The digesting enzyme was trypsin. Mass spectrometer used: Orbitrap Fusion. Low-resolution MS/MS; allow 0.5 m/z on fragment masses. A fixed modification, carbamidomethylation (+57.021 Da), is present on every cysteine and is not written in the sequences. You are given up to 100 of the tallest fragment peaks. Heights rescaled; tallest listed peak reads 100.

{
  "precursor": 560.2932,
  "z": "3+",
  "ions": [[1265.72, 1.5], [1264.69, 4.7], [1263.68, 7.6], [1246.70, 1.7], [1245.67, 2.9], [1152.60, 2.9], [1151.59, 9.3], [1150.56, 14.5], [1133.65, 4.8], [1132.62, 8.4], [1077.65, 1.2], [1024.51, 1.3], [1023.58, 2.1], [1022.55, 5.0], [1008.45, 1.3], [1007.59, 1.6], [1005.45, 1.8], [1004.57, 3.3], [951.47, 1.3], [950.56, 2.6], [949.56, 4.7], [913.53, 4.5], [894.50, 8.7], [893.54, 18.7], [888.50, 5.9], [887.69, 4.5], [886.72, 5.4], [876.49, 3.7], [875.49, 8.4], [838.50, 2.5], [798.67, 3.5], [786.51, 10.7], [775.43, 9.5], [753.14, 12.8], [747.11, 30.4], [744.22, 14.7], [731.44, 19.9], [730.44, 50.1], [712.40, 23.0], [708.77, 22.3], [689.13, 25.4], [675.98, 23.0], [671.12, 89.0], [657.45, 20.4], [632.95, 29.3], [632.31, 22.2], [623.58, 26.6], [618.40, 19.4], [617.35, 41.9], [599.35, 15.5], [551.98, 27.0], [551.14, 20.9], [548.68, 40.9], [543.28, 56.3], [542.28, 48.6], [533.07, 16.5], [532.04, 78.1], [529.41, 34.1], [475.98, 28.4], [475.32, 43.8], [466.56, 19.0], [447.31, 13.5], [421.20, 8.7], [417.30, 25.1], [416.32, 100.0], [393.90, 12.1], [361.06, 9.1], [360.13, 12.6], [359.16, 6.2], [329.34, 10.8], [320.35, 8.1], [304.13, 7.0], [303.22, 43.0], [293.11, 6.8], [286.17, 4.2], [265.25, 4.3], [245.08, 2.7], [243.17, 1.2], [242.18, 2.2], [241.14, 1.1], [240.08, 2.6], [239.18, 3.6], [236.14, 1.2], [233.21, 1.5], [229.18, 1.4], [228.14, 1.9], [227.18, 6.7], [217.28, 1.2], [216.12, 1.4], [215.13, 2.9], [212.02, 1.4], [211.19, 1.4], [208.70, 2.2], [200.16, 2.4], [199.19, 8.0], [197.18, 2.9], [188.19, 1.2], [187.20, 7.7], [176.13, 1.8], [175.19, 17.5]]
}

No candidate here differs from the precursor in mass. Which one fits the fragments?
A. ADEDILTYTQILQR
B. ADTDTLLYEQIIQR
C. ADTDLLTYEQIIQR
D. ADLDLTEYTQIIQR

B, namely ADTDTLLYEQIIQR. b and y ions matched to peaks: 13 for A, 21 for B, 19 for C and 16 for D.

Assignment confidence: 0.99
Ions assigned:
175.19: y1+
187.20: b2+
208.70: y3++
265.25: y4++
286.17: y2-NH3+
303.22: y2+
329.34: y5++
393.90: y6++
416.32: y3+
417.30: y3+ isotope
447.31: b8++
466.56: y7-H2O++
475.32: y7++
529.41: y4+
532.04: y8++
599.35: b6-H2O+
617.35: b6+
618.40: b6+ isotope
623.58: b11-H2O++
632.31: b11++
657.45: y5+
689.13: b12++
712.40: b7-H2O+
730.44: b7+
731.44: b7+ isotope
744.22: b13-H2O++
747.11: y12++
753.14: b13++
786.51: y6+
875.49: b8-H2O+
876.49: b8-H2O+ isotope
893.54: b8+
894.50: b8+ isotope
949.56: y7+
950.56: y7+ isotope
1004.57: b9-H2O+
1005.45: b9-H2O+ isotope
1022.55: b9+
1023.58: b9+ isotope
1150.56: b10+
1151.59: b10+ isotope
1245.67: b11-H2O+
1246.70: b11-H2O+ isotope
1263.68: b11+
1264.69: b11+ isotope